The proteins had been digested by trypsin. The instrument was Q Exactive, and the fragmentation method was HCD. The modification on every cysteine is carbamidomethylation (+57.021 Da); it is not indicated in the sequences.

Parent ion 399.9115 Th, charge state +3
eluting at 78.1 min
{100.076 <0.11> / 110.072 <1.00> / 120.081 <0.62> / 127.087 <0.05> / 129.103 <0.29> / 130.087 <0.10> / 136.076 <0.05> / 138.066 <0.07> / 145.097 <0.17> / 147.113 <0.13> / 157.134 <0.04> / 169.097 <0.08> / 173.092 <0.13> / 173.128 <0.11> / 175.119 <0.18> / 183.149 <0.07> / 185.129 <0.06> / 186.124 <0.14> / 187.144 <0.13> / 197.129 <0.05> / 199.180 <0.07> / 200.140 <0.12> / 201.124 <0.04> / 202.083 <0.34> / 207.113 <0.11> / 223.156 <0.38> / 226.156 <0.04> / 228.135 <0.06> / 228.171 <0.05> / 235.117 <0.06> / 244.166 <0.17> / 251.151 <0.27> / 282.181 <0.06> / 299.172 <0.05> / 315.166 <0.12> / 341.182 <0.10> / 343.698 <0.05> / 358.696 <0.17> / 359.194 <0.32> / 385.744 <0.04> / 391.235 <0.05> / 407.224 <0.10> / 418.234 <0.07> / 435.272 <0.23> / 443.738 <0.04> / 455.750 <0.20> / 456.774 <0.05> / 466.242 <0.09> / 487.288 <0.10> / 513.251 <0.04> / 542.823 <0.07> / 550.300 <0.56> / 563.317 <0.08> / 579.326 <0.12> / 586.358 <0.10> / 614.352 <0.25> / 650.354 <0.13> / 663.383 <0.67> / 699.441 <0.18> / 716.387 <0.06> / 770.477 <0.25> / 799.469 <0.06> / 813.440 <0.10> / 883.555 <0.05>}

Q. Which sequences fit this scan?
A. LSNLALVKPDK (0.98)

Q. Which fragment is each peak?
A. y3 at 359.194; y1-H2O at 129.103; y7 at 770.477; y6 at 699.441; y1 at 147.113; b3 at 315.166; a2 at 173.128; y3-H2O at 341.182; y1-NH3 at 130.087; y5 at 586.358; y4 at 487.288; y10²⁺ at 542.823; y8 at 883.555; y7²⁺ at 385.744; b2 at 201.124

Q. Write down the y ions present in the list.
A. y1, y3, y4, y5, y6, y7, y8 and y10.

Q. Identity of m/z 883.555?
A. At m/z 883.555 the ion is y8, which denotes the last 8 residues (LALVKPDK), charge 1+.